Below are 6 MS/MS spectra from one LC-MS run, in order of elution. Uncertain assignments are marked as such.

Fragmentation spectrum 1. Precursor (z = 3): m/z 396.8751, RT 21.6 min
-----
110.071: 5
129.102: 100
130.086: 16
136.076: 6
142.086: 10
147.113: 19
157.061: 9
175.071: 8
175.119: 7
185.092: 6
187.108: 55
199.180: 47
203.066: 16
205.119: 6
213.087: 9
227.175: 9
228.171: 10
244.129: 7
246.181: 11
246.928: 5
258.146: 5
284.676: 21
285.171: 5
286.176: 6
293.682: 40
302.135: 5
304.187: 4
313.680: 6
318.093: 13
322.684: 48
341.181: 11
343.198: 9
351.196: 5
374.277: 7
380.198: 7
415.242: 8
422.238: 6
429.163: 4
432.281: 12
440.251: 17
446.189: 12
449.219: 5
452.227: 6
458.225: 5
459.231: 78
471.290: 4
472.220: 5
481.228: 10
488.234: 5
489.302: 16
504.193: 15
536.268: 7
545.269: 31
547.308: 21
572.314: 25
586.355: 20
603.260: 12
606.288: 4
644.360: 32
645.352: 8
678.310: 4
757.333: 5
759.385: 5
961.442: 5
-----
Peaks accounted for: y1 (175.119); y6 (759.385); y6²⁺ (380.198); y8²⁺ (452.227); y10²⁺ (545.269); b2 (187.108); b3 (286.176); y10-H2O²⁺ (536.268)
Best candidate: VSVSGANENRR, 40%
Neutral mass: 1187.603 Da

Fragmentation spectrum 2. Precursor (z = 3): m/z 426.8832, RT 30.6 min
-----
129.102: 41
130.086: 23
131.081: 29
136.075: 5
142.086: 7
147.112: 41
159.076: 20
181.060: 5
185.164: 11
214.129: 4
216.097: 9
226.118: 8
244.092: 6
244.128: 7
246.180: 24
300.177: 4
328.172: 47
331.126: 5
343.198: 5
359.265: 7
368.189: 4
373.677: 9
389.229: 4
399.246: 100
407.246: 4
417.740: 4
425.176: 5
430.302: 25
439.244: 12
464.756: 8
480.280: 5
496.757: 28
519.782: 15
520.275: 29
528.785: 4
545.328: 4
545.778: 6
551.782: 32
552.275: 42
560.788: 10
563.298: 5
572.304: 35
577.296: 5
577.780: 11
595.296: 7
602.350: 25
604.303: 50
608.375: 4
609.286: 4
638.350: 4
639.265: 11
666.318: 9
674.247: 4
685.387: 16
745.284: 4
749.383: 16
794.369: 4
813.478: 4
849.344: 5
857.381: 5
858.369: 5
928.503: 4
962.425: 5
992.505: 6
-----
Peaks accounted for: y1 (147.112); y2 (246.180); y3 (359.265); y4 (430.302); y5 (545.328); y6 (602.350); y7 (749.383); y8²⁺ (439.244); y9 (992.505); y9²⁺ (496.757); y10²⁺ (560.788); y11²⁺ (604.303); b2 (159.076); b8 (849.344); b8²⁺ (425.176); y1-H2O (129.102); y1-NH3 (130.086); y7-CH4SO (685.387); y8-CH4SO (813.478); y8-CH4SO²⁺ (407.246); y9-CH4SO (928.503); y9-CH4SO²⁺ (464.756); y10-CH4SO²⁺ (528.785); y10-H2O²⁺ (551.782); y10-NH3²⁺ (552.275); y11-CH4SO²⁺ (572.304); y11-H2O²⁺ (595.296); a2 (131.081); internal SQ (216.097); internal QD (244.092); internal DK (244.128); internal SQD (331.126)
Best candidate: ASQDKM[Oxidation]GDALVK, 99%
Mods: oxidation on M6
Molecular formula: C52H91N15O20S
Intensity explained: 61%
Neutral mass: 1277.628 Da

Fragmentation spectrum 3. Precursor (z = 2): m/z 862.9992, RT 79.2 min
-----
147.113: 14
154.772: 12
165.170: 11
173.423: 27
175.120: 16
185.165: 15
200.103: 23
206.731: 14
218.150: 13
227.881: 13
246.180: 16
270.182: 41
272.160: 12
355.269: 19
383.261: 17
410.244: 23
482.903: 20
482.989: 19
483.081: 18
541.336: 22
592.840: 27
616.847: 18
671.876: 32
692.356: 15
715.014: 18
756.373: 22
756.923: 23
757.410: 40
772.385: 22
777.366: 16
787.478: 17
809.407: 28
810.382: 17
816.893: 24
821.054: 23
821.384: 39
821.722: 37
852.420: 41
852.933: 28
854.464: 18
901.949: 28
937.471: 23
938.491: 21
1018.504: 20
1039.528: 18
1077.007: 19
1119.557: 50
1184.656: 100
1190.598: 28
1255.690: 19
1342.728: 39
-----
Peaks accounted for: y1 (147.113); y2 (246.180); y7 (787.478); y11 (1184.656); y11²⁺ (592.840); y12 (1255.690); y13 (1342.728); y13²⁺ (671.876); y15²⁺ (756.923); b3 (270.182); b4 (383.261); b6 (541.336); a2 (185.165); a4 (355.269); internal LSA (272.160)
Best candidate: VLGLSAPDGKITAQQVK, 99%
Mods: none
Molecular formula: C76H133N21O24
Intensity explained: 33%
Neutral mass: 1723.984 Da

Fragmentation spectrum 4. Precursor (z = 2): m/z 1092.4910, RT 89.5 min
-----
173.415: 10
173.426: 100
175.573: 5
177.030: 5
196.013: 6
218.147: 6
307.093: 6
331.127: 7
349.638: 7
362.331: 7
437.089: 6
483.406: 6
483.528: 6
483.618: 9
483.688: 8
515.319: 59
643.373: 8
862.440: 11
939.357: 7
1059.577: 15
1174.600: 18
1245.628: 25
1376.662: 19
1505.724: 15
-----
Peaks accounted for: y2 (218.147); y5 (515.319); y6 (643.373); y10 (1059.577); y11 (1174.600); y12 (1245.628); y13 (1376.662); y14 (1505.724); b3 (331.127); b8 (939.357)
Best candidate: TNDQGYEMADTSDIQPSLAK, 90%
Mods: none
Molecular formula: C90H142N24O37S
Intensity explained: 48%
Neutral mass: 2182.967 Da

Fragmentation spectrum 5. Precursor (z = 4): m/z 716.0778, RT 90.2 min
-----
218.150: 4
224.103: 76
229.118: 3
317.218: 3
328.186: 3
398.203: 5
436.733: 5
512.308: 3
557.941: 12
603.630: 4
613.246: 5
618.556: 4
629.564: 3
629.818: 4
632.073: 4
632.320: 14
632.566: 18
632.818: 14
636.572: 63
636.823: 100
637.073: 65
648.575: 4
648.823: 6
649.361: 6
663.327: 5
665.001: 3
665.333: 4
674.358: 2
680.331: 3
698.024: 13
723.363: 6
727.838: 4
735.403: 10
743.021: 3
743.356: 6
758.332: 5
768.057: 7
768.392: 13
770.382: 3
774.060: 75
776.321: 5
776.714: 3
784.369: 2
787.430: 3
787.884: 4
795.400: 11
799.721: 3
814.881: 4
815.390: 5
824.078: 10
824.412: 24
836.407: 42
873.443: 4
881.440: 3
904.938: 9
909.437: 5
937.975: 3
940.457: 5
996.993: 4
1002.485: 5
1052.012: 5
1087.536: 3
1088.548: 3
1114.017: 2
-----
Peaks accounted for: no ion series assigned
Best candidate: unknown
Neutral mass: 2860.282 Da

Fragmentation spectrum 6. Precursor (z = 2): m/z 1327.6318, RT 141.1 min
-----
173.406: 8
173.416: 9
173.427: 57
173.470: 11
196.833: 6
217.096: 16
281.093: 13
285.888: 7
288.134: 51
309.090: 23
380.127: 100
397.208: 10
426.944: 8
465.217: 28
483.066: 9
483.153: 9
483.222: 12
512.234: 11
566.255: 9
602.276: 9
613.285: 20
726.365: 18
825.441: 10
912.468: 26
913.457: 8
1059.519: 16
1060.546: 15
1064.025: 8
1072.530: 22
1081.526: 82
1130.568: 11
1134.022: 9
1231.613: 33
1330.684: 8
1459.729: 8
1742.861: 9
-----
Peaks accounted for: y3 (397.208); y4 (512.234); y5 (613.285); y6 (726.365); y7 (825.441); y8 (912.468); y10 (1130.568); y11 (1231.613); y12 (1330.684); y13 (1459.729); y21²⁺ (1081.526); b2 (309.090); b3 (380.127); y21-H2O²⁺ (1072.530); a2 (281.093)
Best candidate: FC[+58.0055]AIPSTSGTATEVTAFSVITDYSK, 90%
Neutral mass: 2653.249 Da

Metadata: The digest was prepared with trypsin. Measured on Orbitrap Fusion.